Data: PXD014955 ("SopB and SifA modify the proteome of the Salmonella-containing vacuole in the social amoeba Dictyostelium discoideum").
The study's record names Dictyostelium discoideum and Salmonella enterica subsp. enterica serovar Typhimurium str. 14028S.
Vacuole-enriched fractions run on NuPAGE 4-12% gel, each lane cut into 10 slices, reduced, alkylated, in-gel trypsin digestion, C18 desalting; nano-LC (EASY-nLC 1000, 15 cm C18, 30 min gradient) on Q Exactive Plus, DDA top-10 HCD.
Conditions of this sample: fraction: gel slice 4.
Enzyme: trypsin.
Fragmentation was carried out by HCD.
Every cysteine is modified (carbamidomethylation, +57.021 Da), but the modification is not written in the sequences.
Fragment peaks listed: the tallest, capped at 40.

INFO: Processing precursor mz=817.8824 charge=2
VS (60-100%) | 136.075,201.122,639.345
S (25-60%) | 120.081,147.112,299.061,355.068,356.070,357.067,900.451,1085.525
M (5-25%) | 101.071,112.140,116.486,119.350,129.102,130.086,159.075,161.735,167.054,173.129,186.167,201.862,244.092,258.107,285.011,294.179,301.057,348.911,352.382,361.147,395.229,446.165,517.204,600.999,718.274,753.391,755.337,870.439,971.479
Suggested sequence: QNYGSNAFNPFTFK
Match probability: 0.99
Explained intensity: 54%
Protein's organism: Dictyostelium discoideum
Precursor neutral mass: 1633.750 Da
Residues whose order the peaks leave open: Q1-S5, P10-F11
Fragment assignments: 101.071 is a1+, 120.081 is F immonium, 129.102 is y1-H2O+, 130.086 is y1-NH3+, 136.075 is Y immonium, 147.112 is y1+, 294.179 is y2+, 395.229 is y3+, 446.165 is b4-NH3+, 639.345 is y5+, 718.274 is b7-NH3+, 753.391 is y6+, 900.451 is y7+, 971.479 is y8+, 1085.525 is y9+